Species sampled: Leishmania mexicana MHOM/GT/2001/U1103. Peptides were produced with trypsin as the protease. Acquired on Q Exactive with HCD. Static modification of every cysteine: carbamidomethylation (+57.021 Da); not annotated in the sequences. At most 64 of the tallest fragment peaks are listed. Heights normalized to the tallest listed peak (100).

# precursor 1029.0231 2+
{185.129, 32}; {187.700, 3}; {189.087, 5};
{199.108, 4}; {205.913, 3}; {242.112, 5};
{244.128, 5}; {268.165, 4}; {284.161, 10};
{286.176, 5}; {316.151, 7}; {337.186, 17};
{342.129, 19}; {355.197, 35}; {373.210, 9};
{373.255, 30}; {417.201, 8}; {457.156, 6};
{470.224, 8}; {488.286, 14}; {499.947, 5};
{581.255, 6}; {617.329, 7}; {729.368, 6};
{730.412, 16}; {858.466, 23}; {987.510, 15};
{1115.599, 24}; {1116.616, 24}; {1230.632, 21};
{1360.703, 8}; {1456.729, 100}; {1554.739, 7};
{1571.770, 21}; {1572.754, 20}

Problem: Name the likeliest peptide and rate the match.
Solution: IATSIDPEDKEQLEDVVR
Confidence in the match: very strong
Other possibilities: none in contention

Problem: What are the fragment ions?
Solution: 1456.729: y12; 355.197: b4-H2O; 185.129: b2; 373.255: y3; 1115.599: y9; 858.466: y7; 1230.632: y10; 1571.770: y13; 342.129: DPE internal; 730.412: y6; 987.510: y8; 488.286: y4; 373.210: b4; 470.224: PEDK internal; 417.201: TSID internal; 617.329: y5; 316.151: SID internal; 1554.739: y13-NH3; 457.156: DPED internal; 189.087: TS internal; 244.128: DK internal; 286.176: b3; 268.165: b3-H2O

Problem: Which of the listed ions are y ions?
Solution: y3, y4, y5, y6, y7, y8, y9, y10, y12 and y13.

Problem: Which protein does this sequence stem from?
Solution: T-complex protein 1 subunit gamma (LMXM_23_1220, E9AWE0), residues 140 to 157.

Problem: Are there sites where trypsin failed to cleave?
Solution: Cleavage did not occur after K10; the total is 1.

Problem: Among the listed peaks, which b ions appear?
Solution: b2, b3 and b4.